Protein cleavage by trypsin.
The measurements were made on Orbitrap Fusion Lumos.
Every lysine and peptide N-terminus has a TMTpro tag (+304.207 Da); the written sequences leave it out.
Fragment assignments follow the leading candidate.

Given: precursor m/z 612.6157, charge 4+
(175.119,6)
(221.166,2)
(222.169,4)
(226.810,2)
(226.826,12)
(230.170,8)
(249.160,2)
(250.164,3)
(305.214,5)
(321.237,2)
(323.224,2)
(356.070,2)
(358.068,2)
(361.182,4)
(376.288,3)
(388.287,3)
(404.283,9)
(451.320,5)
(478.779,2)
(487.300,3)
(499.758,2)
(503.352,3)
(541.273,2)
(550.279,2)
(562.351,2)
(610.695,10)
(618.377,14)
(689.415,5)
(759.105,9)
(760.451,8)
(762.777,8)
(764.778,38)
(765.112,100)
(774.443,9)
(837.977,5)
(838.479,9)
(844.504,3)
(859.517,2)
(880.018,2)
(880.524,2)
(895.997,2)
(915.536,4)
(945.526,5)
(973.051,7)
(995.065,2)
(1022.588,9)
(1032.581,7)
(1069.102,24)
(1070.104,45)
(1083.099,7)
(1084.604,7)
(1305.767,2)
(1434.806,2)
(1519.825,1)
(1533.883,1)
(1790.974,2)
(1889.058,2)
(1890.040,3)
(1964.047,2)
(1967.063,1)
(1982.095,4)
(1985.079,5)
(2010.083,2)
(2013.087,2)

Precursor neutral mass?
2446.434 Da. Working: subtract the proton mass 1.00728 from the m/z, then multiply by 4.

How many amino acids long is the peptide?
It has 14 residues.

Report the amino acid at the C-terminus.
Arginine [R].

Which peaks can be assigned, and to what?
m/z 175.119: y1
m/z 361.182: y3
m/z 478.779: y5++
m/z 487.300: y7+++
m/z 844.504: y9++
m/z 880.018: y10++
m/z 915.536: y11++
m/z 610.695: y11+++
m/z 973.051: y12++
m/z 1022.588: y13++
m/z 404.283: b1
m/z 503.352: b2
m/z 618.377: b3
m/z 689.415: b4
m/z 760.451: b5
m/z 859.517: b6
m/z 376.288: a1
m/z 305.214: intact tag
m/z 880.524: y10++ 13C

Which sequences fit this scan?
VVDAAVEKAYKGER, firm, 99%

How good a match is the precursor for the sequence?
Theoretical m/z 612.6164; mass error -1.2 ppm.

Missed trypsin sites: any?
n = 2; after K8 and K11.

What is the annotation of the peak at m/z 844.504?
Ion y9++ is the peak at m/z 844.504: the last 9 residues (VEKAYKGER), charge 2+.

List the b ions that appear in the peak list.
b1, b2, b3, b4, b5 and b6.